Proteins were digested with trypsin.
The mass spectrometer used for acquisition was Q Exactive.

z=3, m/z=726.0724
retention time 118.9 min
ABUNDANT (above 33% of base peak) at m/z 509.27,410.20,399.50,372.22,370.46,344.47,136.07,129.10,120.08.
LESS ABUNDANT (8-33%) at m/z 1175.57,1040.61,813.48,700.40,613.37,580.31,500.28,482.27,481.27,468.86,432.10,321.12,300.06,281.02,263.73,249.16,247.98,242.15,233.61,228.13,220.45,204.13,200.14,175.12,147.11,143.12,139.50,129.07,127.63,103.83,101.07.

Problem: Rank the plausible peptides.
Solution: (pyro)-QGIQVATGDGILNLLSLQPAGK (confidence 99%)

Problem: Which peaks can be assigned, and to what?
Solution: b4 410.20, y4 372.22, b5 509.27, y1-H2O 129.10, Q immonium 101.07, y2 204.13, y8 813.48, y7 700.40, b6 580.31, y10 1040.61, y6 613.37, y1 147.11, a5 481.27, y5 500.28

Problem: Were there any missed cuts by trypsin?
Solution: There are none.

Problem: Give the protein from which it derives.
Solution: Methionyl-tRNA formyltransferase (fmt, Q8X8F1, Escherichia coli), residues 271 to 292.